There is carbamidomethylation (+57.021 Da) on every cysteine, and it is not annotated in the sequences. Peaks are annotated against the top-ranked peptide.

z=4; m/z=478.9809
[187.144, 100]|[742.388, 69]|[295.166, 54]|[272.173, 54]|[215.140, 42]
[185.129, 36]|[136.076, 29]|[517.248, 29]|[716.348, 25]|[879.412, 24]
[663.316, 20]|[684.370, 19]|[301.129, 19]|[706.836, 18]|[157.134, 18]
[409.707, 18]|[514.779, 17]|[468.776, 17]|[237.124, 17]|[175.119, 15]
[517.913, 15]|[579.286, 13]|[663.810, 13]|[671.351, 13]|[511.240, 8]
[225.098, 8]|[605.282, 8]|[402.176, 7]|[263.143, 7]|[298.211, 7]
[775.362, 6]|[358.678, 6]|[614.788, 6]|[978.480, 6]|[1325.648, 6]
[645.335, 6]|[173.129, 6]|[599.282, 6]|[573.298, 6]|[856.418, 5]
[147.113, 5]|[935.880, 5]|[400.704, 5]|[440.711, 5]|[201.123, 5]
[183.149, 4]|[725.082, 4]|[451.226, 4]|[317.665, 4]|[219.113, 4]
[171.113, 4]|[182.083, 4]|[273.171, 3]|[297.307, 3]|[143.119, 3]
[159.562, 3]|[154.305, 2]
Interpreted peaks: immonium Y 136.076; y12³⁺ 517.248; y5 716.348; y6 879.412; y10²⁺ 663.316; y11²⁺ 706.836; y1 175.119; y4 579.286; y14³⁺ 605.282; internal TYH 402.176; y12²⁺ 775.362; y5²⁺ 358.678; y9²⁺ 614.788; y7 978.480; a2 173.129; b10²⁺ 599.282; b2 201.123; y3 451.226
Best candidate: VTYHSPSYVYHQFER, probability 0.99
Mods: none | Molecular formula: C89H121N23O25 | Mass error: +2.1 ppm | Matched intensity: 27% | Backbone bonds with an ion: 12 of 14 | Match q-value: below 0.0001 | Precursor neutral mass: 1911.894 Da

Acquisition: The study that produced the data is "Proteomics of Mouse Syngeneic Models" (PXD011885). The biological source of the sample is Mus musculus. Experimental condition: strain: CT26; tumor type: colorectal cancer; extract: membrane-enriched fraction. The digestion used trypsin. Instrument: Q Exactive (fragmentation by HCD).